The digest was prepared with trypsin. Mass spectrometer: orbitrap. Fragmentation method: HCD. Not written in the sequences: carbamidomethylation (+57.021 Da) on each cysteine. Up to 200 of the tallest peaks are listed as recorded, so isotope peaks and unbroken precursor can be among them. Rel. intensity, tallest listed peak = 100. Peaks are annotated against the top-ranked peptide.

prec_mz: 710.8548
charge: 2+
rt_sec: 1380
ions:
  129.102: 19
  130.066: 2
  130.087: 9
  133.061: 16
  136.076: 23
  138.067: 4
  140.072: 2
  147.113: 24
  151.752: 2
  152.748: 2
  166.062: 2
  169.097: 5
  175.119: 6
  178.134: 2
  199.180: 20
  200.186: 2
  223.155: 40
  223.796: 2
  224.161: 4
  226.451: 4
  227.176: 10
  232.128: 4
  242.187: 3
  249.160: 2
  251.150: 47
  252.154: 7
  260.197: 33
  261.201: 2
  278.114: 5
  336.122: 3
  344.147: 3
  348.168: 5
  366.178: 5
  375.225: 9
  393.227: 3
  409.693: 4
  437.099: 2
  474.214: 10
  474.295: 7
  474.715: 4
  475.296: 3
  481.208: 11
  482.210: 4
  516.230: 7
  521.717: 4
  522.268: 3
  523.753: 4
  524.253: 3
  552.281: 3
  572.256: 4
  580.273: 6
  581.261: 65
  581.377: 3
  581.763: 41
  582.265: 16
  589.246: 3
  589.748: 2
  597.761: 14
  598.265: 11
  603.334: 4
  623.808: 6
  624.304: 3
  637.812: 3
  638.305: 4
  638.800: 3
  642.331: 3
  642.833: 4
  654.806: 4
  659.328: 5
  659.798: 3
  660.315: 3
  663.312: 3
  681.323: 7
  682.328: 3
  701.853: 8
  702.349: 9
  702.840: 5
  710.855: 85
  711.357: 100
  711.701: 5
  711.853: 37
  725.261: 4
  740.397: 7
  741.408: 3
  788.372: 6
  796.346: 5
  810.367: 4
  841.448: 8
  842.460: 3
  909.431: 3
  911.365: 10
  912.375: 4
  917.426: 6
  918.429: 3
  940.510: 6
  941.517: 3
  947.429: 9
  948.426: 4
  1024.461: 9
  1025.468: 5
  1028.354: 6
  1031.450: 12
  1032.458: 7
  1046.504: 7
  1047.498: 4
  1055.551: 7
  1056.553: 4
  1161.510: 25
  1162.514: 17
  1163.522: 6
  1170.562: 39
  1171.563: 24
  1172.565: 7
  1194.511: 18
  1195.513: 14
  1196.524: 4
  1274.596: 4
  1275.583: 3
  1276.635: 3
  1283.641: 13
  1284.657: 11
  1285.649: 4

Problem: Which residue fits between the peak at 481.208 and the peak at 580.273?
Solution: A gap of 99.065 fits valine (V), residue mass 99.068.

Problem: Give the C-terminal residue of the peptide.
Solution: Lysine (K)

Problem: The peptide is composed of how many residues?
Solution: 12 residues.

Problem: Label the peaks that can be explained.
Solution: 147.113 y(1) +K | 260.197 y(2) +I | 375.225 y(3) +D | 474.295 y(4) +V | 603.334 y(5) +E | 740.397 y(6) +H | 841.448 y(7) +T | 940.510 y(8) +V | 1055.551 y(9) +D | 1170.562 y(10) +D | 1283.641 y(11) +L | 642.331 y(11)(2+) | 251.150 b(2) +HL | 366.178 b(3) +D | 481.208 b(4) +D | 580.273 b(5) +V | 681.323 b(6) +T | 409.693 b(7)(2+) +H | 947.429 b(8) +E | 474.214 b(8)(2+) | 1046.504 b(9) +V | 523.753 b(9)(2+) | 1161.510 b(10) +D | 581.261 b(10)(2+) | 1274.596 b(11) +I | 637.812 b(11)(2+) | 129.102 y(1)-18 | 130.087 y(1)-17 | 242.187 y(2)-18 | 348.168 b(3)-18 | 663.312 b(6)-18 | 572.256 b(10)-18(2+) | 223.155 a(2) | 552.281 a(5) | 701.853 parent-18(2+) | 702.349 parent-17(2+) | 710.855 parent(2+) | 344.147 internal LDD | 224.161 a(2) iso1 | 252.154 b(2) iso1 | 261.201 y(2) iso1 | 474.715 b(8)(2+) iso1 | 475.296 y(4) iso1 | 482.210 b(4) iso1 | 524.253 b(9)(2+) iso1 | 581.763 b(10)(2+) iso1 | 582.265 b(10)(2+) iso2 | 642.833 y(11)(2+) iso1 | 682.328 b(6) iso1 | 711.357 parent(2+) iso1 | 711.853 parent(2+) iso2 | 941.517 y(8) iso1 | 948.426 b(8) iso1 | 1056.553 y(9) iso1 | 1162.514 b(10) iso1 | 1163.522 b(10) iso2 | 1171.563 y(10) iso1 | 1172.565 y(10) iso2

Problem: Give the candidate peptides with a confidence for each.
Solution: HLDDVTHEVDIK
Posterior probability: 0.99

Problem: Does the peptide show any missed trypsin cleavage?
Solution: Zero.

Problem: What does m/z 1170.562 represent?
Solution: The annotation at m/z 1170.562 is y(10), which stands for the last 10 residues (DDVTHEVDIK), charge 1+.

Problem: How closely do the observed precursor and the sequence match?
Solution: Referenced to the computed m/z of 710.8570, the error is -3.1 ppm.